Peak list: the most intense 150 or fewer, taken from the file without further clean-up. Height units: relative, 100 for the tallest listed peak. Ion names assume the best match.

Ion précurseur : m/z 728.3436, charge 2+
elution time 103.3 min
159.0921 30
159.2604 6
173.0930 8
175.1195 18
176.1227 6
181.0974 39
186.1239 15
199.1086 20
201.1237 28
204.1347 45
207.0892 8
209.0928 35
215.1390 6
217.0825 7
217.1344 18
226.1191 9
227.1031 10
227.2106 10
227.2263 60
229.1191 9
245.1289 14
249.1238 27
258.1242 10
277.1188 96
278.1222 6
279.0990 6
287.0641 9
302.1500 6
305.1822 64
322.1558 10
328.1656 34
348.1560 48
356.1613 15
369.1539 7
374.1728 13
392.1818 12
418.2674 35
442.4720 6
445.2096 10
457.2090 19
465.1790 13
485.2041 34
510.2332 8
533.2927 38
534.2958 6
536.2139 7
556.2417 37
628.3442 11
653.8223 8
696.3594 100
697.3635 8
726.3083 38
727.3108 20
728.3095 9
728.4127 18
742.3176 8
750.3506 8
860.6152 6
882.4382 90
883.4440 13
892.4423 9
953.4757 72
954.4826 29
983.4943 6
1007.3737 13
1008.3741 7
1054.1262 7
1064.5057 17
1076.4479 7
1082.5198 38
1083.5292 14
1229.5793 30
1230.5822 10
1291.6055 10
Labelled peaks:
imm. W 159.09
y2-H2O 186.12
a2 199.11
DL-CO internal 201.12
y2 204.13
b2-H2O 209.09
LT internal 215.14
PF-CO internal 217.13
b2 227.10
DL internal 229.12
PF internal 245.13
FE-CO internal 249.12
AW internal 258.12
FE internal 277.12
FE internal M+1 278.12
YD internal 279.10
y3 305.18
FEA internal 348.16
b3-H2O 356.16
b3 374.17
YDL internal 392.18
y4 418.27
PFEA internal 445.21
WYD internal 465.18
b4-H2O 485.20
y5 533.29
y5 M+1 534.30
AWYD internal 536.21
b5-H2O 556.24
y6 696.36
y6 M+1 697.36
b6-H2O 742.32
y7 882.44
y7 M+1 883.44
y8 953.48
y8 M+1 954.48
y9-H2O 1064.51
y9 1082.52
y9 M+1 1083.53
y10 1229.58
y10 M+1 1230.58
Rank 1: EPFEAWYDLTGK
Confidence: confident
Calculated mass: 1454.6718 Da; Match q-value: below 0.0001; Source protein: Uncharacterized protein LOC550326 precursor (wu:fi12h07, F1R9W6); Protein's organism: Danio rerio; Order not shown by the fragments: E1-P2, G11-K12

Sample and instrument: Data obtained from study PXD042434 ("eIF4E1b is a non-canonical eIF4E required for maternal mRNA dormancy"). Sample: Danio rerio. Proteolysis was carried out with trypsin. For these spectra the fragmentation method was HCD.